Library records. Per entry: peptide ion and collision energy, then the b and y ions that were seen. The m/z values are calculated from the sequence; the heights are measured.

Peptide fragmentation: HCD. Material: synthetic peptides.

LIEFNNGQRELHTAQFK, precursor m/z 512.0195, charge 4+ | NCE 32
- 601.302(100) "b10++"
- 771.892(65) "y13++"
- 845.426(38) "y14++"
- 594.325(37) "y5"
- 606.968(35) "y15+++"
- 563.953(31) "y14+++"
- 227.175(27) "b2"
- 657.844(24) "b11++"
- 657.849(24) "y11++"
- 714.871(23) "y12++"
- 731.372(22) "b6"
- 731.383(22) "y6"
- 294.181(19) "y2"
- 147.113(18) "y1"
- 366.195(17) "y6++"
- 909.948(16) "y15++"
- 493.277(15) "y4"
- 644.662(10) "y16+++"
- 422.737(9) "y7++"
- 514.931(6) "y13+++"
- 422.240(6) "y3"
- 565.309(4) "y9++"
- 844.468(3) "y7"
- 973.510(1) "y8"
- 356.218(1) "b3"

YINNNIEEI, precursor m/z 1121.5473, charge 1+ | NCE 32
- 619.283(100) "b5"
- 732.367(41) "b6"
- 391.198(39) "b3"
- 277.155(34) "b2"
- 505.241(23) "b4"

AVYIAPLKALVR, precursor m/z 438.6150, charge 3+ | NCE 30
- 434.292(100) "y8++"
- 398.774(96) "y7++"
- 796.540(73) "y7"
- 572.366(60) "y10++"
- 867.577(48) "y8"
- 586.404(26) "y5"
- 171.113(26) "b2"
- 458.309(23) "y4"
- 490.834(19) "y9++"
- 699.488(13) "y6"
- 175.119(8) "y1"
- 350.247(5) "y6++"
- 387.271(5) "y3"
- 293.705(4) "y5++"
- 334.176(3) "b3"
- 621.900(3) "y11++"
- 980.661(3) "y9"
- 274.187(2) "y2"
- 615.350(1) "b6"

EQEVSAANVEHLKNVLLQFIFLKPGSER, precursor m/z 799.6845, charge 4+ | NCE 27
- 904.173(100) "y24+++"
- 980.210(31) "y26+++"
- 937.196(31) "y25+++"
- 875.162(26) "y23+++"
- 851.483(24) "y22+++"
- 258.108(20) "b2"
- 545.268(17) "y5"
- 387.151(13) "b3"
- 827.804(10) "y21+++"
- 933.515(9) "y8"
- 786.447(7) "y7"
- 673.363(6) "y6"
- 881.007(5) "y15++"
- 175.119(5) "y1"
- 486.219(5) "b4"
- 774.451(4) "y13++"
- 467.261(4) "y8++"
- 789.790(3) "y20+++"
- 661.367(3) "y11++"
- 597.338(3) "y10++"
- 945.054(3) "y16++"
- 756.767(3) "y19+++"
- 1134.647(3) "y19++"
- 523.803(2) "y9++"
- 717.909(2) "y12++"
- 573.251(1) "b5"

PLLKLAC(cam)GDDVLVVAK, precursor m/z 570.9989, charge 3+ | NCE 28
- 750.926(100) "y14++"
- 807.468(52) "y15++"
- 211.144(41) "b2"
- 542.279(38) "b10++"
- 529.371(36) "y5"
- 218.150(30) "y2"
- 591.813(25) "b11++"
- 694.384(24) "y13++"
- 648.355(22) "b12++"
- 317.218(21) "y3"
- 915.515(20) "y9"
- 743.466(18) "y7"
- 147.113(18) "y1"
- 416.287(17) "y4"
- 484.765(16) "b9++"
- 628.439(13) "y6"
- 538.276(12) "y10++"
- 398.741(10) "b7++"
- 697.889(9) "b13++"
- 636.444(8) "b6"
- 324.228(8) "b3"
- 1083.550(8) "b10"
- 1075.545(7) "y10"
- 1259.666(7) "y12"
- 858.493(7) "y8"
- 427.252(6) "b8++"
- 1146.582(6) "y11"
- 1182.619(6) "b11"
- 796.475(5) "b7"
- 318.726(4) "b6++"
- 968.523(3) "b9"
- 452.323(3) "b4"
- 565.407(3) "b5"
- 630.337(2) "y12++"
- 1295.703(2) "b12"
- 265.189(2) "y5++"

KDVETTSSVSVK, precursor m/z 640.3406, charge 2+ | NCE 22
- 1151.579(100) "y11"
- 244.129(45) "b2"
- 147.113(40) "y1"
- 808.441(38) "y8"
- 1036.552(38) "y10"
- 343.198(35) "b3"
- 937.484(31) "y9"
- 472.240(29) "b4"
- 333.213(28) "y3"
- 1133.568(21) "b11"
- 707.393(21) "y7"
- 246.181(16) "y2"
- 573.288(13) "b5"
- 606.346(12) "y6"
- 947.468(10) "b9"
- 519.314(8) "y5"
- 674.336(7) "b6"
- 432.282(7) "y4"
- 517.754(6) "b10++"
- 848.400(4) "b8"
- 567.288(3) "b11++"
- 761.368(3) "b7"

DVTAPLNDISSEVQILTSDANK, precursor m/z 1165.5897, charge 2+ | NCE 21
- 972.500(100) "y18++"
- 1008.018(27) "y19++"
- 1943.992(25) "y18"
- 748.384(23) "y7"
- 1058.542(15) "y20++"
- 635.299(15) "y6"
- 1619.812(9) "y15"
- 534.252(8) "y5"
- 861.468(8) "y8"
- 387.187(7) "b4"
- 316.150(6) "b3"
- 1582.796(6) "b15"
- 215.103(6) "b2"
- 1733.855(6) "y16"
- 447.220(5) "y4"